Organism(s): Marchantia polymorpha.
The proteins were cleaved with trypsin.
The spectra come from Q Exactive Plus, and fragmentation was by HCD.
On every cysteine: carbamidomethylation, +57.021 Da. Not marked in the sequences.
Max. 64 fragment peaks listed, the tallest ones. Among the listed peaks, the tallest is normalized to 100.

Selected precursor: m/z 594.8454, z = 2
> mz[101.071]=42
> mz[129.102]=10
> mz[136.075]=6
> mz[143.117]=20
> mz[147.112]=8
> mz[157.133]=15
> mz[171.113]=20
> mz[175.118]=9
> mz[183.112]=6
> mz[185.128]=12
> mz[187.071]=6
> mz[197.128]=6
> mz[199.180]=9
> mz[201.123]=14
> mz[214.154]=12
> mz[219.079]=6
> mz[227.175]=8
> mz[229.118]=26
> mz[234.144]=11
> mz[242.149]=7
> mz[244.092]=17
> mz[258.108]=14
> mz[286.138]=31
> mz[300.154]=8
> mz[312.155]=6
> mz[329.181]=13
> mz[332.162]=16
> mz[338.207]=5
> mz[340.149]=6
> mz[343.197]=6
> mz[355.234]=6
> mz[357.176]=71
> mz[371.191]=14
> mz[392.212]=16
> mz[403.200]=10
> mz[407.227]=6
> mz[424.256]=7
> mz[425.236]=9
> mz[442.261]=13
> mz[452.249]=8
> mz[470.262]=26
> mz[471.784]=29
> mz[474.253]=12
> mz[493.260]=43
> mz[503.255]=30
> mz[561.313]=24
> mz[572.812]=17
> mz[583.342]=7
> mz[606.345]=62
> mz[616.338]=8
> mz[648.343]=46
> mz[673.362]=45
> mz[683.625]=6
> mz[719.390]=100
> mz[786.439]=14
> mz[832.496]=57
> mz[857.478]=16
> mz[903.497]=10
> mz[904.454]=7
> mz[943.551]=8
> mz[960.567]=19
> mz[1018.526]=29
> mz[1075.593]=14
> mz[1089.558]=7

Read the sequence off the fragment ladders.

Precursor record: m/z 594.8454 | charge 2+ | neutral mass 1187.676 Da.

y series from the C-terminal end, starting value H2O + H+ (19.018):
y1 147.112: +128.094 = K
y2 234.144: +87.032 = S
y4 392.212: +158.068 = a gap, perhaps A + S, or G + T
y5 493.260: +101.048 = T
y6 606.345: +113.085 = L/I
y ion 960.567: +354.222 = a gap that this step does not resolve
y ion 1075.593: +115.026 = D
MH+ - last y ion: 113.09 = L/I

Reading the b ions from the N-terminus, with a proton (1.007) as the start:
b2 229.118: +228.111 = a gap, perhaps D + L/I, or E + V, or M + P
b3 357.176: +128.058 = Q
b4 470.262: +113.086 = L/I
b5 583.342: +113.080 = L/I

So far the sequence reads LDQLLLT<158.068>SK, with masses in place of the unread parts. Any L could be I.

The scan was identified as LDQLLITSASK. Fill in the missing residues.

SA accounts for the 158.068 gap (calc. 158.069).
Peptide mass: 1187.676 Da (calculated).

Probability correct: 99%
Fragment ions: 357.18 -> b3, 606.35 -> y6, 493.26 -> y5, 101.07 -> immonium Q, 471.78 -> y9-H2O(2+), 470.26 -> b4, 229.12 -> b2, 960.57 -> y9, 392.21 -> y4, 201.12 -> a2, 1075.59 -> y10, 329.18 -> a3, 442.26 -> a4, 234.14 -> y2, 129.10 -> y1-H2O, 452.25 -> b4-H2O, 147.11 -> y1, 943.55 -> y9-NH3, 583.34 -> b5, 355.23 -> QLL internal, 340.15 -> b3-NH3